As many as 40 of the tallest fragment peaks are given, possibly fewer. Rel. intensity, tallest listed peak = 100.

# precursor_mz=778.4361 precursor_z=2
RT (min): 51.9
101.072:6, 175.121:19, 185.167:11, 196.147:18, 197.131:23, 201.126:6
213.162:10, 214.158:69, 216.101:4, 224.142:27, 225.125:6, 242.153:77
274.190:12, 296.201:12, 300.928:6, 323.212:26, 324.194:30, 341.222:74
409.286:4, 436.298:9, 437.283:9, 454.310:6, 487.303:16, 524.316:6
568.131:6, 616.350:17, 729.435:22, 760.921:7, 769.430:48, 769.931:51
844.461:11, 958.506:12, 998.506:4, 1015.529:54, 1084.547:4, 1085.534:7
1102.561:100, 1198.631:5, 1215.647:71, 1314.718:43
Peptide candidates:
1. QLVLSGNDIENVVR - 0.99
Modifications: none; Elemental formula: C66H114N20O23; Theoretical neutral mass: 1554.8366 Da; Mass error: +13.5 ppm; Bond coverage: 11 of 13; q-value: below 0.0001; Observed mass: 1554.858 Da
Peaks accounted for: y1 (175.121), y2 (274.190), y4 (487.303), y5 (616.350), y6 (729.435), y7 (844.461), y8 (958.506), y9 (1015.529), y10 (1102.561), y11 (1215.647), y12 (1314.718), b2 (242.153), b3 (341.222), b4 (454.310), y9-17 (998.506), y10-18 (1084.547), y10-17 (1085.534), y11-17 (1198.631), b2-18 (224.142), b2-17 (225.125), b3-18 (323.212), b3-17 (324.194), b4-18 (436.298), b4-17 (437.283), b5-17 (524.316), a1 (101.072), a2 (214.158), precursor-18^2 (769.430), int. LV-28 (185.167), int. LS (201.126), int. LV (213.162), precursor-18^2 M+1 (769.931)

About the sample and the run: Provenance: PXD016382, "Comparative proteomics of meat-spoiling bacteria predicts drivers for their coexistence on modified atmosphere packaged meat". Conditions of this sample: material: bacterial cells; medium: meat simulation medium; time: exponential growth phase. Digested with trypsin. Precursors were fragmented using HCD; instrument: Q Exactive HF-X.